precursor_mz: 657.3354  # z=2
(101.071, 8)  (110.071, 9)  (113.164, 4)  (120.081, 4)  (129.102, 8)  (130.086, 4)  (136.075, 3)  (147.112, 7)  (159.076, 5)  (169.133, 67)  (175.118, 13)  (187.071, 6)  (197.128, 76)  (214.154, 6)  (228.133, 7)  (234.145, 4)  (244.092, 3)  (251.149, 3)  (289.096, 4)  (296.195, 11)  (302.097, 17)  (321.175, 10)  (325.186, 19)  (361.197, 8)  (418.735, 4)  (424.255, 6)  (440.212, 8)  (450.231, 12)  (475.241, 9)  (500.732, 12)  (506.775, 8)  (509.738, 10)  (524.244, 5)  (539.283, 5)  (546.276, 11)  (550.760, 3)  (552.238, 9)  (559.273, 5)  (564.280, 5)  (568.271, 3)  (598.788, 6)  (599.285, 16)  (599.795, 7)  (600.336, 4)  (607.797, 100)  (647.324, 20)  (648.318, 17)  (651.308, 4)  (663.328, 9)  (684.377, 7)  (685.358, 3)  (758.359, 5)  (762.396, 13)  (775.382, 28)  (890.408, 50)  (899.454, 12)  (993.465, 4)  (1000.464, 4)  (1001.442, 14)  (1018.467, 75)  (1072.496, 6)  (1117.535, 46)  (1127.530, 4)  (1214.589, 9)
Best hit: VPVQDQTANWR
Confidence: 99%
Other contenders: n/a
Molecular formula: C57H88N18O18 | Intensity explained: 74% | Bonds covered: 10 of 10 | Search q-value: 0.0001 | From protein: COP1-interacting protein 7 (AXG93_3544s1010, A0A176VPS5) | Measured neutral mass: 1312.656 Da
Peak annotations: 175.118 -> y1 +R; 361.197 -> y2 +W; 475.241 -> y3 +N; 546.276 -> y4 +A; 647.324 -> y5 +T; 775.382 -> y6 +Q; 890.408 -> y7 +D; 1018.467 -> y8 +Q; 509.738 -> y8++; 1117.535 -> y9 +V; 559.273 -> y9++; 1214.589 -> y10 +P; 607.797 -> y10++; 197.128 -> b2 +VP; 296.195 -> b3 +V; 424.255 -> b4 +Q; 539.283 -> b5 +D; 758.359 -> y6-NH3; 1000.464 -> y8-H2O; 1001.442 -> y8-NH3; 500.732 -> y8-H2O++; 550.760 -> y9-NH3++; 598.788 -> y10-H2O++; 599.285 -> y10-NH3++; 169.133 -> a2; 228.133 -> int(VQ); 244.092 -> int(QD); 325.186 -> int(PVQ); 440.212 -> int(PVQD); 568.271 -> int(PVQDQ); 101.071 -> imm Q
Looks chimeric with: DADLHVNLDSSK (2+, m/z 657.32): 147.112 -> y1; 187.071 -> b2; 234.145 -> y2; 302.097 -> b3; 321.175 -> y3; 552.238 -> b5; 651.308 -> b6; 663.328 -> y6; 762.396 -> y7; 899.454 -> y8; 993.465 -> b9

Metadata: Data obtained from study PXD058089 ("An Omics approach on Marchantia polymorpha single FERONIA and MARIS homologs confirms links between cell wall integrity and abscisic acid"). The sample was obtained from Marchantia polymorpha. Sample conditions: run type: fraction series; material: thallus with rhizoids; pooled conditions: Tak-1, Tak-2, Mpfer-1, Mpmri-1; extract: strong cation exchange fractionation; fraction: SCX fraction 5. Proteins were digested with trypsin. The instrument was Q Exactive Plus, and the fragmentation method was HCD.